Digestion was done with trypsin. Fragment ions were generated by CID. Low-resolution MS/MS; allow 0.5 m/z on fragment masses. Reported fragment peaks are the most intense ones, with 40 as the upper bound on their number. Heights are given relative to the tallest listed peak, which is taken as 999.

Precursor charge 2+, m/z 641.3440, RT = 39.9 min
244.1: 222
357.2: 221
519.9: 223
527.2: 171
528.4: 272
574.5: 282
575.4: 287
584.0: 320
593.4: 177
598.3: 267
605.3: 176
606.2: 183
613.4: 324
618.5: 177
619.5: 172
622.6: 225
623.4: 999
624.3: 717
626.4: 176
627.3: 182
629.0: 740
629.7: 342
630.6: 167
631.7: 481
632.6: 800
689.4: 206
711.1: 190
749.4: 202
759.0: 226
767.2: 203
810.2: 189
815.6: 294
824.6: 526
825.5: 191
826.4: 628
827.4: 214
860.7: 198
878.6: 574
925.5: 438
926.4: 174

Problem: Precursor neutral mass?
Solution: The value is 1280.673 Da, the product of (m/z − 1.00728) and 2.

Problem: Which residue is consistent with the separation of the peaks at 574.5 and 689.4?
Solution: Subtraction gives 114.9, which matches the residue mass of aspartate (D) (115.0).

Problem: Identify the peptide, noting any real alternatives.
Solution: {"DQIVHDVSLQK": "99%"}

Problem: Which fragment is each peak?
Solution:
244.1 → b2
357.2 → b3
519.9 → y9²⁺
574.5 → y5
584.0 → y10²⁺
593.4 → b5
632.6 → p-H2O²⁺
689.4 → y6
826.4 → y7
827.4 → y7 13C
925.5 → y8
926.4 → y8 13C